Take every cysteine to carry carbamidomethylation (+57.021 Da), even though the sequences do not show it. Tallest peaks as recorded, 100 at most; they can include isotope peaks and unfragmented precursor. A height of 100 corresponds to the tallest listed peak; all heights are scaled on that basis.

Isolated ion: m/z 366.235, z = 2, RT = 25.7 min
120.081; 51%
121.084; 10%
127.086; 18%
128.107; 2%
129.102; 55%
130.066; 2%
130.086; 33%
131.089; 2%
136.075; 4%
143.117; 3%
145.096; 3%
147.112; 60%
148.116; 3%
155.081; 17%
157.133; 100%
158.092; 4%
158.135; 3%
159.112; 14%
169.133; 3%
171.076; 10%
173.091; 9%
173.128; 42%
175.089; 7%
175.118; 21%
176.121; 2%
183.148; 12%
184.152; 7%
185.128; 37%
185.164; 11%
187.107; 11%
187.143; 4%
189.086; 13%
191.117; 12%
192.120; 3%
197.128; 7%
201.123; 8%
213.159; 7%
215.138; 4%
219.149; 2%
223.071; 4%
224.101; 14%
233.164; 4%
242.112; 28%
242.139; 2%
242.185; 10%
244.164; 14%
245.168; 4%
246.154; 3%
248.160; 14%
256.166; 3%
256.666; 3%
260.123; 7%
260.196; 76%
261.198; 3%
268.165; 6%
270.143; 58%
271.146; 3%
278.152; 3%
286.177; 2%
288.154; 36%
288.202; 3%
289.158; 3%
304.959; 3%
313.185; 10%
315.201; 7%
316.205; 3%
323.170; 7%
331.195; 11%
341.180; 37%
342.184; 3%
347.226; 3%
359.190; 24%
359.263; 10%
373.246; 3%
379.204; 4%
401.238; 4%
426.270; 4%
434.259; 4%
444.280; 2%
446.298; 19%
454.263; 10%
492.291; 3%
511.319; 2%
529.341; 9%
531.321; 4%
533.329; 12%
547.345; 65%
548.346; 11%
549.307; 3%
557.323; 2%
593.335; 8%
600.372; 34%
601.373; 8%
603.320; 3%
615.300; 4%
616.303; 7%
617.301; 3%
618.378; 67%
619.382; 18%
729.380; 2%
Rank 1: LATSVIK 0.50; alternatively LATSVLK 0.50
The sequence fits with Ile and with Leu.
Measured neutral mass: 730.455 Da
Assignments (first sequence): 129.102 [y1-H2O] | 130.086 [y1-NH3] | 131.089 [y1-NH3 iso1] | 145.096 [int AT-CO] | 147.112 [y1] | 148.116 [y1 iso1] | 155.081 [int AT-H2O] | 157.133 [a2] | 158.135 [a2 iso1] | 159.112 [int SV-CO] | 171.076 [int TS-H2O] | 173.091 [int AT] | 185.128 [b2] | 185.164 [int VI-CO] | 187.107 [int SV] | 189.086 [int TS] | 213.159 [int VI] | 215.138 [y4-NH3^2] | 242.112 [int ATS-H2O] | 242.185 [y2-H2O] | 260.123 [int ATS] | 260.196 [y2] | 261.198 [y2 iso1] | 268.165 [b3-H2O] | 270.143 [int TSV-H2O] | 271.146 [int TSV-H2O iso1] | 286.177 [b3] | 288.154 [int TSV] | 289.158 [int TSV iso1] | 359.190 [int ATSV] | 359.263 [y3] | 401.238 [int TSVI] | 446.298 [y4] | 454.263 [b5-H2O] | 529.341 [y5-H2O] | 547.345 [y5] | 548.346 [y5 iso1] | 600.372 [y6-H2O] | 601.373 [y6-H2O iso1] | 618.378 [y6] | 619.382 [y6 iso1]

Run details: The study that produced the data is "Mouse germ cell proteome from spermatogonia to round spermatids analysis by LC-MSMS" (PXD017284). Species sampled: Mus musculus. Conditions of this sample: material: male germ cells; fraction: fraction 4. Proteins were cut into peptides with trypsin. How were the spectra acquired? On Q Exactive HF, using HCD.